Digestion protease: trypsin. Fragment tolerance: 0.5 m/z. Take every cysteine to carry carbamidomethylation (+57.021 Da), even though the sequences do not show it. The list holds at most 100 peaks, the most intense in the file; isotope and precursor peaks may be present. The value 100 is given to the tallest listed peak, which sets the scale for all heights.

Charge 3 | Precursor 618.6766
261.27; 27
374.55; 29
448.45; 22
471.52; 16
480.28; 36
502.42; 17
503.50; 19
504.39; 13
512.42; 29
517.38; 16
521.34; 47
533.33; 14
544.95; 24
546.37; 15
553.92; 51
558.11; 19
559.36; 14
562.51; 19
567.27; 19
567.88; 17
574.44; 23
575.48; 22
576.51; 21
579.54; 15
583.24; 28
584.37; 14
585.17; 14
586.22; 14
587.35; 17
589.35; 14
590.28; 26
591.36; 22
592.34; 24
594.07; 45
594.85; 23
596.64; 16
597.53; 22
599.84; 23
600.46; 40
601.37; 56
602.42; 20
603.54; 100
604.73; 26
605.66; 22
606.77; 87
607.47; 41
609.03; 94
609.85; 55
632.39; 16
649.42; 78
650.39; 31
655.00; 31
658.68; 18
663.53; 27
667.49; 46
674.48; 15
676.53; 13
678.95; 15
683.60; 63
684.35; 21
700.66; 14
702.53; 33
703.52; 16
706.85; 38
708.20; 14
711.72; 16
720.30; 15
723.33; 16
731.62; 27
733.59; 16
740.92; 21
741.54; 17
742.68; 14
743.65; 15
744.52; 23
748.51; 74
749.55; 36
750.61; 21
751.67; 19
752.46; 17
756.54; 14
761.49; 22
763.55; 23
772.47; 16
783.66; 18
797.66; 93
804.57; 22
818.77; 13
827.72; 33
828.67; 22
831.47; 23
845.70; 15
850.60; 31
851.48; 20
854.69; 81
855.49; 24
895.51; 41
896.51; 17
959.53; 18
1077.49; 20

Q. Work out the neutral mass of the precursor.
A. The neutral mass is 1853.008 Da, from (m/z − 1.00728) × 3.

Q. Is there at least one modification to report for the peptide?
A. None to report.

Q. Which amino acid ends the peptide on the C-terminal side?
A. K (lysine).

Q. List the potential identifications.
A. KPYLTVEQFVQFLNK
Match confidence: very strong, 99%

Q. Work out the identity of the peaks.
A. 261.27 y2 or y4 2+; 448.45 y7 2+; 480.28 b8 2+; 502.42 b4; 512.42 y8 2+; 521.34 y4; 553.92 b9 2+; 603.54 b10 2+; 632.39 y5-NH3; 649.42 y5; 650.39 y5 isotope; 667.49 b11 2+; 674.48 a6; 702.53 b6; 703.52 b6 isotope; 733.59 y12 2+; 740.92 b12 2+; 748.51 y6; 749.55 y6 isotope; 797.66 b13 2+; 831.47 b7; 854.69 b14 2+; 895.51 y7; 896.51 y7 isotope; 959.53 b8

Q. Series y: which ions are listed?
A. y4, y5, y6, y7, y8 and y12.

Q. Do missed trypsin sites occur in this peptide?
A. Missed cleavages: none.

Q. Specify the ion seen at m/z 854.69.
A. m/z 854.69: b14 2+, the first 14 residues (KPYLTVEQFVQFLN), charge 2+.

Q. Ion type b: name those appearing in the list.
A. b4, b6, b7, b8, b9, b10, b11, b12, b13 and b14.